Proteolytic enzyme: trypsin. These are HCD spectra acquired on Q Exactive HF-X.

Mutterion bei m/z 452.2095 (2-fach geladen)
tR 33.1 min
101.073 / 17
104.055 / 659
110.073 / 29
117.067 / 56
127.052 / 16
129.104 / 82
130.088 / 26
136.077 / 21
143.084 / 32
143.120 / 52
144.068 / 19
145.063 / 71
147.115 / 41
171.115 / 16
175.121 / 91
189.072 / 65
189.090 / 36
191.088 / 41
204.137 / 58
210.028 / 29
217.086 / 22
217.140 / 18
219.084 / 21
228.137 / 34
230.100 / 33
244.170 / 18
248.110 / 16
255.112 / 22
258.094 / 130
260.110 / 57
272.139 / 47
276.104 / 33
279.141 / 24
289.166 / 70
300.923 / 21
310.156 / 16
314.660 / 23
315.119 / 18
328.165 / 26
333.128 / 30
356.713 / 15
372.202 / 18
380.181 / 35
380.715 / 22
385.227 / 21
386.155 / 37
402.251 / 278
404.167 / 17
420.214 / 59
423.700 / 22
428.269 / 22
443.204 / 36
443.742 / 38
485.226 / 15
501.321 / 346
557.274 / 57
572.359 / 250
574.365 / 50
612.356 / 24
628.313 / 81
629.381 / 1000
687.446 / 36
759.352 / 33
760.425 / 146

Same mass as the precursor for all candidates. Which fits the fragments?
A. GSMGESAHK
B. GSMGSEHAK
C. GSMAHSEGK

The answer is GSMAHSEGK, option C. The b and y ions that match come to 9 for A, 9 for B and 12 for C.

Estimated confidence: 99%
Interpreted peaks:
immonium M 104.055
immonium H 110.073
a2 117.067
b2-H2O 127.052
y1-H2O 129.104
y1-NH3 130.088
b2 145.063
y1 147.115
y2 204.137
a3 248.110
b3-H2O 258.094
b3 276.104
y5++ 279.141
y6++ 314.660
y7++ 380.181
y4 420.214
y8++ 423.700
precursor-H2O++ 443.204
y5 557.274
y6 628.313
y7 759.352